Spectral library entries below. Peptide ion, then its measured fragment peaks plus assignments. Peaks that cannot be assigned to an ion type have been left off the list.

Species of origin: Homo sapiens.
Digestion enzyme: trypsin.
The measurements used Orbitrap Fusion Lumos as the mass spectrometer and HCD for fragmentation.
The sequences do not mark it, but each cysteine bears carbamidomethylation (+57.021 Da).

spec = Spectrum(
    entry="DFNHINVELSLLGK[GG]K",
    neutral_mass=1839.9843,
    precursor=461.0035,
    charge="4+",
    MZ=np.array([446.273, 559.357, 235.107, 741.333, 389.251, 969.442, 759.474, 840.400, 627.291, 672.440, 514.205, 173.128, 413.251, 201.123, 300.167, 479.238, 486.212, 1151.551, 365.194, 229.118, 252.110, 263.103, 872.555, 147.113, 296.197, 183.113, 314.208, 280.183]),
    RelativeIntensity=np.array([100, 96, 75, 50, 49, 44, 40, 35, 26, 22, 20, 19, 18, 17, 16, 15, 14, 11, 11, 9, 9, 8, 8, 7, 6, 6, 6, 5]),
    ion=["y3", "y4", "a2", "b6", "y2", "b8", "y6", "b7", "b5", "y5", "b4", "internal LS-CO", "internal LGK[GG]", "internal LS", "internal GK[GG]", "internal NHIN", "a4", "b10-H2O", "internal NHI", "internal VE", "internal NH", "b2", "y7", "y1", "internal LSL-H2O", "internal LS-H2O", "internal LSL", "y4²⁺"]
)
Reliability: near certain, 99%

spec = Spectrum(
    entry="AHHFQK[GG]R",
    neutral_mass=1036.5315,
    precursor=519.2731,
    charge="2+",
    MZ=np.array([829.442, 209.102, 415.224, 692.384, 110.071, 545.315, 328.151, 483.755, 181.108, 346.162, 812.411, 175.118, 675.362, 510.264, 417.256, 285.133, 275.126, 406.711, 475.243, 257.139]),
    RelativeIntensity=np.array([100, 75, 70, 70, 20, 19, 19, 18, 18, 16, 8, 7, 6, 5, 4, 4, 4, 4, 4, 3]),
    ion=["y5", "b2", "y5²⁺", "y4", "imm. H", "y3", "b3-H2O", "y6²⁺", "a2", "b3", "y5-NH3", "y1", "y4-NH3", "p-H2O²⁺", "y2", "internal HF", "internal HH", "y5-NH3²⁺", "y6-NH3²⁺", "internal HF-CO"]
)
Reliability: near certain, 99%